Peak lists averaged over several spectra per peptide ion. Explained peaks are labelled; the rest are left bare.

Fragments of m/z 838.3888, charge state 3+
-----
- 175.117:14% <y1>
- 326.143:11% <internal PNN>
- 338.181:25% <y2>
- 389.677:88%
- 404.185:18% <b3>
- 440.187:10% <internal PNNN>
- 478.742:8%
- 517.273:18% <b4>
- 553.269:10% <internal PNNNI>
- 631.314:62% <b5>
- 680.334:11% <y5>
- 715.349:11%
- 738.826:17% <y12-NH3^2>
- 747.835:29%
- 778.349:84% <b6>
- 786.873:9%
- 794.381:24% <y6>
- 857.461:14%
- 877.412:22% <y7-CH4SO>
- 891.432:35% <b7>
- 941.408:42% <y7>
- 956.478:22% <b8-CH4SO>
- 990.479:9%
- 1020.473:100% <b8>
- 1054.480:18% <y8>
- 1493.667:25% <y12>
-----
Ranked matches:
* (itraq4)-SGDINM(ox)IEPNNNIM(ox)NDNIYR [almost certain, 99%]
Formula: C100[13C]3H165N30[15N]O38S2
Calculated monoisotopic mass: 2512.1444 Da
Share of listed intensity explained: 77%
Residues the ladder does not order: S1-D3, P9-N12, D16-I18

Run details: The sample material stems from Plasmodium falciparum. The fragmentation method was HCD.